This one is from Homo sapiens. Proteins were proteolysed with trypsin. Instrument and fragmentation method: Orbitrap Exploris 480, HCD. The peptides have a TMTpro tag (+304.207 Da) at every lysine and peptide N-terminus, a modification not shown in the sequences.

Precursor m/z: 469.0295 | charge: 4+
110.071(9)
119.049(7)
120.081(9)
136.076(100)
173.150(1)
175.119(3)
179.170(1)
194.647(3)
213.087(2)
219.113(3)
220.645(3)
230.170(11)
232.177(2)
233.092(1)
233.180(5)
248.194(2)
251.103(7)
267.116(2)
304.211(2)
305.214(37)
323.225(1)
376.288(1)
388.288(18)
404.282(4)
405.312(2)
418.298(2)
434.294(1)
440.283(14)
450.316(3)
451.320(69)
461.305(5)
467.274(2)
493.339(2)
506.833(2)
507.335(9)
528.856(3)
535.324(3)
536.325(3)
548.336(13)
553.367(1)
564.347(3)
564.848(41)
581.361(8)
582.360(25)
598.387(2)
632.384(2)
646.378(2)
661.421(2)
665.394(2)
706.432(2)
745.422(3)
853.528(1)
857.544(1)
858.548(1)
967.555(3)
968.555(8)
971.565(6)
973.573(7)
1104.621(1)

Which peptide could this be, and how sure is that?
YIKDYMK (99%)

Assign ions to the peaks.
451.320,y1 +K
582.360,y2 +M
745.422,y3 +Y
581.361,b2 +YI
507.335,b3++ +K
564.848,b4++ +D
646.378,b5++ +Y
434.294,y1-NH3
564.347,y2-H2O
440.283,a1
553.367,a2
548.336,internal KD
661.421,internal IKD
136.076,immonium Y
305.214,intact tag

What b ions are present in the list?
b2, b3, b4 and b5.

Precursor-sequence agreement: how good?
Theoretical m/z = 469.0323, thus error = -6.0 ppm.

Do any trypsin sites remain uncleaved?
Total missed: 1 (after K3).